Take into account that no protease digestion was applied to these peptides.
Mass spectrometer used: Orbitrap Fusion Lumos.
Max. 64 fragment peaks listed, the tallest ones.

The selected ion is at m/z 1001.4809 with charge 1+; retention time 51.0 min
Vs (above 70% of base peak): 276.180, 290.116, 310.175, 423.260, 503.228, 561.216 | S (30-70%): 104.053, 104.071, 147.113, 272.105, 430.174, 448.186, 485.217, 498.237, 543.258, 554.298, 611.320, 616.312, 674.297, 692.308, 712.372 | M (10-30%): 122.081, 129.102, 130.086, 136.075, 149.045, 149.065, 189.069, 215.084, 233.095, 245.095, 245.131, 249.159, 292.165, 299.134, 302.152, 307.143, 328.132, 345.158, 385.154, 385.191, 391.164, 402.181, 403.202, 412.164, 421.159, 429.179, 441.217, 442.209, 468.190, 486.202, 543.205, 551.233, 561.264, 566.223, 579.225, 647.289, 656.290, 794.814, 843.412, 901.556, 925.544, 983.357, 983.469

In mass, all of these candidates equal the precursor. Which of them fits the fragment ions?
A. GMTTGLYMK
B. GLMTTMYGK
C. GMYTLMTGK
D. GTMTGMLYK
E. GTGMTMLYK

D, which is GTMTGMLYK.

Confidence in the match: confident
Identified fragments: 310.175 y2+, 561.216 b6-H2O+, 290.116 b3+, 423.260 y3+, 430.174 b5-H2O+, 674.297 b7-H2O+, 611.320 y5+, 712.372 y6+, 448.186 b5+, 147.113 y1+, 692.308 b7+, 104.053 M immonium, 554.298 y4+, 579.225 b6+, 233.095 int TM, 302.152 int GML, 129.102 y1-H2O+, 843.412 y7+, 421.159 int MTGM, 245.131 int ML, 403.202 int TGML, 551.233 a6+, 983.469 prec-H2O+, 189.069 int GM, 136.075 Y immonium, 391.164 b4+, 292.165 y2-H2O+, 215.084 int TM-H2O